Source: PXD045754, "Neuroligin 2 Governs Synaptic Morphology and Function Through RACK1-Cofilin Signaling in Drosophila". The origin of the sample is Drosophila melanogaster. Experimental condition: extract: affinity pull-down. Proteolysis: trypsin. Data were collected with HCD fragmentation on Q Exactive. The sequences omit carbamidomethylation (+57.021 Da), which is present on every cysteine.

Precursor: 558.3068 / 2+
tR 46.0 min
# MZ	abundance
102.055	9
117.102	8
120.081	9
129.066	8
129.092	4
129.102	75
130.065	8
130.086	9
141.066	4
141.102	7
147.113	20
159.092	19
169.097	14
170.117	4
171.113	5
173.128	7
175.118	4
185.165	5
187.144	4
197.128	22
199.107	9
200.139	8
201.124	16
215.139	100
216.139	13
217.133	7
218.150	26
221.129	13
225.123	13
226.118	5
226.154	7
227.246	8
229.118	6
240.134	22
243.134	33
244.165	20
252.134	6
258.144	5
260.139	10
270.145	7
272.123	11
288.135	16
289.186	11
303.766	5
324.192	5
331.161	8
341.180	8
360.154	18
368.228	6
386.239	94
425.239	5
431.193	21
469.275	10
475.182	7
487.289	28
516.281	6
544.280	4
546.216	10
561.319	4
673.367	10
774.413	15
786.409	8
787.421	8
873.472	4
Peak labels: a1 = 102.06 | y1-H2O = 129.10 | y1-NH3 = 130.09 | internal PA-CO = 141.10 | y1 = 147.11 | Imm-W = 159.09 | internal PA = 169.10 | internal TP-CO = 171.11 | internal TP = 199.11 | y2-H2O = 200.14 | y2-NH3 = 201.12 | a2 = 215.14 | y2 = 218.15 | b2-H2O = 225.12 | internal PAA = 240.13 | b2 = 243.13 | internal TPA-H2O = 252.13 | internal TW-CO = 260.14 | internal TPA = 270.15 | internal TW = 288.14 | y3 = 289.19 | b3-H2O = 324.19 | internal TPAA = 341.18 | y4-H2O = 368.23 | y4 = 386.24 | b4-H2O = 425.24 | y5-H2O = 469.28 | y5 = 487.29 | y6 = 673.37 | y7 = 774.41
Best hit: ELVTWTPAAK
P(correct): 99%
Next best: none
Precursor error: -2.9 ppm; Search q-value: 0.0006; Protein's organism: Drosophila melanogaster